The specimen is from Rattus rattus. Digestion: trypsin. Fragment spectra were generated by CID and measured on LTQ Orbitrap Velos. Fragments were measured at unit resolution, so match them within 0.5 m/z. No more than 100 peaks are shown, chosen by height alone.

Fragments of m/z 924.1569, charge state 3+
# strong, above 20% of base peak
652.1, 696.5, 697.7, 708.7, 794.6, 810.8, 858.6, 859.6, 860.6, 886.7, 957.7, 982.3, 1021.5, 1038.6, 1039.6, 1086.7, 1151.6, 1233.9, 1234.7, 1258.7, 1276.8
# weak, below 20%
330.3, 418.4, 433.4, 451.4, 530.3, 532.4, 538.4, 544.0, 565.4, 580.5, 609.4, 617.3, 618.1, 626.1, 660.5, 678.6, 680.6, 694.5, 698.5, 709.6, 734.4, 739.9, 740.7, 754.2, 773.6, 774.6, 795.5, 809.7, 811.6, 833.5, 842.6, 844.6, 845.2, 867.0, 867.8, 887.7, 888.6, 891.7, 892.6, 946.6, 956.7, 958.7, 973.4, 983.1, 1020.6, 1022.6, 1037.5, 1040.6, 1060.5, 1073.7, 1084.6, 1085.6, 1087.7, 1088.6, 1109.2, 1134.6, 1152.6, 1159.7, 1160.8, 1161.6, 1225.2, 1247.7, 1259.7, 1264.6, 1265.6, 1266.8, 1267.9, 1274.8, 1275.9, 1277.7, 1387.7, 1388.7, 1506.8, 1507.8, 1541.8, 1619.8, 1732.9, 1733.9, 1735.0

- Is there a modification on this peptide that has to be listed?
  Yes. Modification entry: an iTRAQ 8-plex tag on the N-terminus, oxidation on M8, carbamidomethylation on C9 and an iTRAQ 8-plex tag on K18.

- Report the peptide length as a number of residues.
  18 residues long.

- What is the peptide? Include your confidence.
  (+304.21)-QVQLLAEM(+15.99)C(+57.02)ILIDENDNK(+304.21)
Probability correct: 0.99

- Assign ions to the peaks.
  1038.6: y_6 | 1233.9: b_8 | 886.7: b_5 | 1234.7: b_8 M+1 | 1039.6: y_6 M+1 | 957.7: b_6 | 810.8: b_11++ | 1151.6: y_7 | 1086.7: b_7 | 794.6: y_4 | 1021.5: y_6-NH3 | 754.2: b_10++ | 887.7: b_5 M+1 | 773.6: b_4 | 451.4: y_1 | 958.7: b_6 M+1 | 565.4: y_2 | 1152.6: y_7 M+1 | 680.6: y_3 | 1732.9: b_12 | 1506.8: b_10 | 1733.9: b_12 M+1 | 433.4: b_1 | 1020.6: y_6-H2O | 660.5: b_3 | 1134.6: y_7-NH3 | 1087.7: b_7 M+1 | 795.5: y_4 M+1 | 532.4: b_2 | 1022.6: y_6-NH3 M+1 | 774.6: b_4 M+1 | 1247.7: y_8-NH3 | 1507.8: b_10 M+1 | 867.0: b_12++

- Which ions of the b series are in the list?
  b1, b2, b3, b4, b5, b6, b7, b8, b10, b11 and b12.